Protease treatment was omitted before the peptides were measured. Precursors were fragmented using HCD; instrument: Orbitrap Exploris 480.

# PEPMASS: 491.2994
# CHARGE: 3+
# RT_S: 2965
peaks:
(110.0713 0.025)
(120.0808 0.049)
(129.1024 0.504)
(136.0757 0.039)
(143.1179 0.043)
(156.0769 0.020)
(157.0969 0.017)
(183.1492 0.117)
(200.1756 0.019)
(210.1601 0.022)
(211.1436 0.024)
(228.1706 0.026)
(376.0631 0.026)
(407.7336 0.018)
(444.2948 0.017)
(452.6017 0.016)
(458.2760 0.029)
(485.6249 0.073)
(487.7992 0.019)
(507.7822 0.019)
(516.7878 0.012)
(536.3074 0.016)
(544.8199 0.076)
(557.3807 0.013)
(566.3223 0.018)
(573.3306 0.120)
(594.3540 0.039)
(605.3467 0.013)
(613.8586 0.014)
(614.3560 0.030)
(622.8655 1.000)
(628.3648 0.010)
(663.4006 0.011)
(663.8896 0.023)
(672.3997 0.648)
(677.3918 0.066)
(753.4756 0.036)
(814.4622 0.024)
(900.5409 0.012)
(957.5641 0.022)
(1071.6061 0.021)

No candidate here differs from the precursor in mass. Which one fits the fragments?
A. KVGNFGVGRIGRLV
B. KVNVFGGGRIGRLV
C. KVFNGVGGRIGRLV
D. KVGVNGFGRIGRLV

Answer: D
Tally of matched b and y ions: 6 for A, 5 for B, 5 for C and 8 for D.

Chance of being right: 99%
Peak annotations:
  120.0808 Imm-F
  129.1024 internal-VG-CO
  157.0969 internal-VG
  200.1756 a2
  210.1601 b2-H2O
  211.1436 b2-NH3
  228.1706 b2
  444.2948 y4
  485.6249 precursor-NH3+++
  487.7992 y9++
  536.3074 y10-NH3++
  544.8199 y10++
  557.3807 y5
  594.3540 y11++
  614.3560 y12-NH3++
  622.8655 y12++
  663.8896 y13-NH3++
  672.3997 y13++
  753.4756 y7-NH3
  900.5409 y8-NH3
  957.5641 y9-NH3
  1071.6061 y10-NH3